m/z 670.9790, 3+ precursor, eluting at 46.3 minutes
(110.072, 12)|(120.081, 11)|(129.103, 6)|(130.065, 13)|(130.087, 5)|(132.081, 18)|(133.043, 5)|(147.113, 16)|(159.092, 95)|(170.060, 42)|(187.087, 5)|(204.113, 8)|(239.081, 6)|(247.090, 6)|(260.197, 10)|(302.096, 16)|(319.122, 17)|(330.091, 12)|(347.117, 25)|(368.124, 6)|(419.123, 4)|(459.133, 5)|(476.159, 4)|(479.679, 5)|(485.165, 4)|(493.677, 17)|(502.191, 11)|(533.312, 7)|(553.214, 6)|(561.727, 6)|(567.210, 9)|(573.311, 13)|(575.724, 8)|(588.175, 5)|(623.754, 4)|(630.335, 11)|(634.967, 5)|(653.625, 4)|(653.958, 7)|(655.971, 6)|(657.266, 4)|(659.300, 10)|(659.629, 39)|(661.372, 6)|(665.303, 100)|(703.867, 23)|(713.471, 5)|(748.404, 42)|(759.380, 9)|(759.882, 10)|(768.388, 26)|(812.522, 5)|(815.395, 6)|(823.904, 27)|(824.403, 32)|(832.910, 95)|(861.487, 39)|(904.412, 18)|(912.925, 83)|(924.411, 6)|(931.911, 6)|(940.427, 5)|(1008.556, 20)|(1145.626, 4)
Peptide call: WC(+57.02)EEFNHFISQC(+57.02)LIK [99%]
Chemical formula: C91H131N23O25S2
Monoisotopic mass: 2009.9128 Da
Error: +1.2 ppm
Bonds covered: 13 of 14
Stretches of unproven order: C12-L13
Matched peaks:
(110.072, 12) <Imm-H>|(120.081, 11) <Imm-F>|(129.103, 6) <y1-H2O>|(130.065, 13) <unassigned>|(130.087, 5) <y1-NH3>|(132.081, 18) <unassigned>|(133.043, 5) <Imm-C(cam)>|(147.113, 16) <y1>|(159.092, 95) <Imm-W>|(170.060, 42) <unassigned>|(187.087, 5) <unassigned>|(204.113, 8) <unassigned>|(239.081, 6) <unassigned>|(247.090, 6) <unassigned>|(260.197, 10) <y2>|(302.096, 16) <unassigned>|(319.122, 17) <a2>|(330.091, 12) <unassigned>|(347.117, 25) <b2>|(368.124, 6) <unassigned>|(419.123, 4) <int(C(+57.02)EE)>|(459.133, 5) <unassigned>|(476.159, 4) <b3>|(479.679, 5) <unassigned>|(485.165, 4) <unassigned>|(493.677, 17) <b7-NH3++>|(502.191, 11) <b7++>|(533.312, 7) <y4>|(553.214, 6) <unassigned>|(561.727, 6) <unassigned>|(567.210, 9) <b8-NH3++>|(573.311, 13) <y9++>|(575.724, 8) <b8++>|(588.175, 5) <unassigned>|(623.754, 4) <b9-NH3++>|(630.335, 11) <y10++>|(634.967, 5) <unassigned>|(653.625, 4) <unassigned>|(653.958, 7) <unassigned>|(655.971, 6) <unassigned>|(657.266, 4) <unassigned>|(659.300, 10) <unassigned>|(659.629, 39) <unassigned>|(661.372, 6) <y5>|(665.303, 100) <precursor-NH3+++>|(703.867, 23) <y11++>|(713.471, 5) <unassigned>|(748.404, 42) <y6>|(759.380, 9) <y12-H2O++>|(759.882, 10) <y12-NH3++>|(768.388, 26) <y12++>|(812.522, 5) <unassigned>|(815.395, 6) <unassigned>|(823.904, 27) <y13-H2O++>|(824.403, 32) <y13-NH3++>|(832.910, 95) <y13++>|(861.487, 39) <y7>|(904.412, 18) <y14-NH3++>|(912.925, 83) <y14++>|(924.411, 6) <unassigned>|(931.911, 6) <unassigned>|(940.427, 5) <unassigned>|(1008.556, 20) <y8>|(1145.626, 4) <unassigned>

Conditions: Sample details: run type: standard. Ion dissociation was performed by HCD. Source: synthetic peptides.